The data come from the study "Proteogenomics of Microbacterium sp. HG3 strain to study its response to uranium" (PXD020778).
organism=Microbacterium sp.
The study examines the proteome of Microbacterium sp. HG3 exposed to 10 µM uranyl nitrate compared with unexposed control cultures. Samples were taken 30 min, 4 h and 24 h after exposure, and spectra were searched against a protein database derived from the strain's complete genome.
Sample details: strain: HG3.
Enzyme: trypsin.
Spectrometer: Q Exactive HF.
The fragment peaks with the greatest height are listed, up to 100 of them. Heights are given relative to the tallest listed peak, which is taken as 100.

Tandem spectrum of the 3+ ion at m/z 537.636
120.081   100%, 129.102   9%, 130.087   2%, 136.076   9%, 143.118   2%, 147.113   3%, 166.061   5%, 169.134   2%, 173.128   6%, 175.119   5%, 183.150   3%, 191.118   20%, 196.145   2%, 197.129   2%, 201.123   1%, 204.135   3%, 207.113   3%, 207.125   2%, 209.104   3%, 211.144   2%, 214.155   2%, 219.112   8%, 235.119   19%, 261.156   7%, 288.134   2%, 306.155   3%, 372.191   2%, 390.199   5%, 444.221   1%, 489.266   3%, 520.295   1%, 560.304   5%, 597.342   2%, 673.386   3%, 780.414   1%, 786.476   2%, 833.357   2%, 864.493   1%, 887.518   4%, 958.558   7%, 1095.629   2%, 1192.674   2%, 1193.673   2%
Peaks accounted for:
120.081  Imm-F
129.102  y1-18
130.087  y1-17
147.113  y1
173.128  int. SI-28
183.150  int. IP-28
191.118  a2
201.123  int. SI
204.135  y2
207.125  int. PH-28
209.104  int. HA
211.144  int. IP
219.112  b2
235.119  int. PH
261.156  y3
288.134  b3-18
306.155  int. PHA
372.191  y4-18
390.199  y4
489.266  y5
560.304  y6
673.386  y7
786.476  y8
887.518  y9
958.558  y10
1095.629  y11
1192.674  y12
1193.673  y12 13C
Sequence: FASIPHATLIAVEGGK (confidence 99%)
Elemental formula: C74H119N19O21
Monoisotopic mass: 1609.8828 Da
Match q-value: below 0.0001